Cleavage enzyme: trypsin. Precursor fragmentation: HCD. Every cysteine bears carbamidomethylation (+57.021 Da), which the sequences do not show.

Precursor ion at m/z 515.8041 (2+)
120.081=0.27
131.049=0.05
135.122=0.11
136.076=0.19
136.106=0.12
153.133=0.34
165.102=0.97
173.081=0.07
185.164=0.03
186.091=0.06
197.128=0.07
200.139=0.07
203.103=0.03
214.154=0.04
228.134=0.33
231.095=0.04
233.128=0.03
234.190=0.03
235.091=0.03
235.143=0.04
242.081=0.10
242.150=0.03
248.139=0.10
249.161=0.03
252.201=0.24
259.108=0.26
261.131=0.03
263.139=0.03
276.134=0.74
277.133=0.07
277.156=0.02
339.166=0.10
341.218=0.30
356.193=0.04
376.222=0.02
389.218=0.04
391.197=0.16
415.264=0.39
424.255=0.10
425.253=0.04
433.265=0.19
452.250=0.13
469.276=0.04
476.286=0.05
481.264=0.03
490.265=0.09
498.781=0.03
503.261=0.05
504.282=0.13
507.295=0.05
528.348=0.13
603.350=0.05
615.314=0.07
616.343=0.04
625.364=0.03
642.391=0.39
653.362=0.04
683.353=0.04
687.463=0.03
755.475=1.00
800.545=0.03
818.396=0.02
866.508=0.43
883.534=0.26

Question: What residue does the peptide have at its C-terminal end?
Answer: Lysine [K].

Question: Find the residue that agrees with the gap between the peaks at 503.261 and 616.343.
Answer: Gap of 113.082 observed, consistent with residue mass 113.084 for leucine or isoleucine (L/I).

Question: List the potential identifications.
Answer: FQINIYVK[Label:13C(6)]
Confidence in the match: confident

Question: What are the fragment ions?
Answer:
ion	m/z
immonium F	120.081
y1-H2O	135.122
immonium Y	136.076
y1-NH3	136.106
y1	153.133
int. IN-CO	200.139
int. QI-CO	214.154
int. IN	228.134
y2-H2O	234.190
int. YV-CO	235.143
int. QI	242.150
a2	248.139
int. IY-CO	249.161
y2	252.201
b2-NH3	259.108
int. YV	263.139
b2	276.134
b2 13C	277.133
int. IY	277.156
int. INI	341.218
int. QIN	356.193
int. IYV	376.222
b3	389.218
int. NIY	391.197
y3	415.264
int. QINI	469.276
int. NIYV	490.265
b4	503.261
int. INIY	504.282
p-NH3^2	507.295
y4	528.348
b5	616.343
y5-NH3	625.364
y5	642.391
y6	755.475
y7-NH3	866.508
y7	883.534